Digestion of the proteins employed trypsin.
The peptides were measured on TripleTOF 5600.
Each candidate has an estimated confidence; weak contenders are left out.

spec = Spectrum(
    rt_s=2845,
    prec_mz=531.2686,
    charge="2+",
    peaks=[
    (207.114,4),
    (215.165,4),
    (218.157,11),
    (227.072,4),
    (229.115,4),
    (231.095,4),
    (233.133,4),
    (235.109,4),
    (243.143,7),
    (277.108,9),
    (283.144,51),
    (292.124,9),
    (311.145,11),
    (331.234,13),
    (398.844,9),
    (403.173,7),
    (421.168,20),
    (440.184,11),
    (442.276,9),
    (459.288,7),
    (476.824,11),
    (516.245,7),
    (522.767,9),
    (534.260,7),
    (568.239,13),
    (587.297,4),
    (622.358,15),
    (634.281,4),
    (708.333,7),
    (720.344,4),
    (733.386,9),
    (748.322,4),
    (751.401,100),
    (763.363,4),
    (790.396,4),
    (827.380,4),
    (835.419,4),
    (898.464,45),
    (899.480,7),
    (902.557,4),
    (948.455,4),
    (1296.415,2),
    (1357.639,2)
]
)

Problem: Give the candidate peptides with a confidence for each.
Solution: YFEYQLAK
Est. probability: 0.99
Close rivals: none close

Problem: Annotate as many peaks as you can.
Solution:
m/z 331.234: y3
m/z 459.288: y4
m/z 622.358: y5
m/z 751.401: y6
m/z 898.464: y7
m/z 311.145: b2
m/z 440.184: b3
m/z 733.386: y6-H2O
m/z 283.144: a2
m/z 534.260: internal EYQL
m/z 568.239: internal FEYQ

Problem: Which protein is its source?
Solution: Prolyl 4-hydroxylase subunit alpha-1 (GSONMT00056097001, A0A060X5A7), residues 294 to 301; it is shared, with other genes numbering 3.